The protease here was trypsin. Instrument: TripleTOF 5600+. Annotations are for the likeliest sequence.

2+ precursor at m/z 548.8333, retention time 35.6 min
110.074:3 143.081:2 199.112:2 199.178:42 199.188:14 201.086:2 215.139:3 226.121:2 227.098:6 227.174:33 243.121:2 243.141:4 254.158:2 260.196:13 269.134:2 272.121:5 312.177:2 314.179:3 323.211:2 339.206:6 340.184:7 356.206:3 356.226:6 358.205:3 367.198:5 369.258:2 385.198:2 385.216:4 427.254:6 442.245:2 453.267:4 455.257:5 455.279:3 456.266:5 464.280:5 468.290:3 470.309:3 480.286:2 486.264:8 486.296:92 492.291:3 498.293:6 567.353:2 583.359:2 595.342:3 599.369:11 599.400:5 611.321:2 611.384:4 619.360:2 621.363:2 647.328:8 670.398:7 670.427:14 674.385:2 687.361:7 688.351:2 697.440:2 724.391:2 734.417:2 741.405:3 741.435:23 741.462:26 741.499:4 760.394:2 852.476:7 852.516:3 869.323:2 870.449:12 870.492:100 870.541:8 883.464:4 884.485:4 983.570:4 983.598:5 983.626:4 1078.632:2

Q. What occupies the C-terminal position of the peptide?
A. K, that is, lysine.

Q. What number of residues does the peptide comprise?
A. The peptide is 10 residues long.

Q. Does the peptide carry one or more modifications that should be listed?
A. No, none to report.

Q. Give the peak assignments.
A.
ion	m/z
y_2 +LK	260.196
y_4 +PE	486.296
y_5 +I	599.369
y_7 +AA	741.462
y_8 +E	870.492
y_9 +L	983.570
y_9 2+	492.291
b_2 +LL	227.174
b_4 +EA	427.254
b_5 +A	498.293
b_6 +I	611.384
y_4-H2O	468.290
y_8-H2O	852.476
b_5-H2O	480.286
a_2	199.178
int AA	143.081
int EA	201.086
int EAA	272.121
int IPE	340.184
int IPEL	453.267

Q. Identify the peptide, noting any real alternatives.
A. LLEAAIPELK - 99%

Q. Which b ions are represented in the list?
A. b2, b4, b5 and b6.

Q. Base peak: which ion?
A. Ion: y_8. m/z: 870.492. Corresponds to the last 8 residues (EAAIPELK), charge 1+.

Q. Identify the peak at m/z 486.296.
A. The annotation at m/z 486.296 is y_4, which stands for the last 4 residues (PELK), charge 1+.